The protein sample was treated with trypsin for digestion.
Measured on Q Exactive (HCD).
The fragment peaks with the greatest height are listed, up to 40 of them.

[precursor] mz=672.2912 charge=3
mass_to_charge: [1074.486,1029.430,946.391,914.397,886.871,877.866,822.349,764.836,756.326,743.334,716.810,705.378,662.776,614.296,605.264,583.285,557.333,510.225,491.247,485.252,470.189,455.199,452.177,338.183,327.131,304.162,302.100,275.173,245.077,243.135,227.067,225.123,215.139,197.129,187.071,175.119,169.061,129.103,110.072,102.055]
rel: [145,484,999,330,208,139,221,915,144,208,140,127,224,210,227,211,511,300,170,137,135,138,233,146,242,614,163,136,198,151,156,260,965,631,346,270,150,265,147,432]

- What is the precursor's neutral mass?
  2013.852 Da = 3 × (m/z − 1.00728).

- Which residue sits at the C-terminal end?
  R = arginine.

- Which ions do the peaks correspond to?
  102.055 a1
175.119 y1
215.139 a2
225.123 b2-H2O
227.067 int. ED-H2O
243.135 b2
245.077 int. ED
304.162 y2
327.131 int. DPN
583.285 int. PNDQK
605.264 y4
756.326 y12-NH3(2+)
764.836 y12(2+)
822.349 y13(2+)
877.866 y14-H2O(2+)
886.871 y14(2+)
946.391 y7
1074.486 y8

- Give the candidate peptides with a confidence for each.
  EIEDPNDQKPEDWDER
Estimated probability: 99%

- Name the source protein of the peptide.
  Calnexin (CANX, A0A8V0YS98, Gallus gallus), residues 276 to 291 (other genes whose proteins hold it: 1).

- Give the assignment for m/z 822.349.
  The peak at m/z 822.349 is y13(2+): the last 13 residues (DPNDQKPEDWDER), charge 2+.

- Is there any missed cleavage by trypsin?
  Missed cleavages: none.

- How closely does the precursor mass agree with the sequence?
  m/z (calc) = 672.2923; error = -1.7 ppm.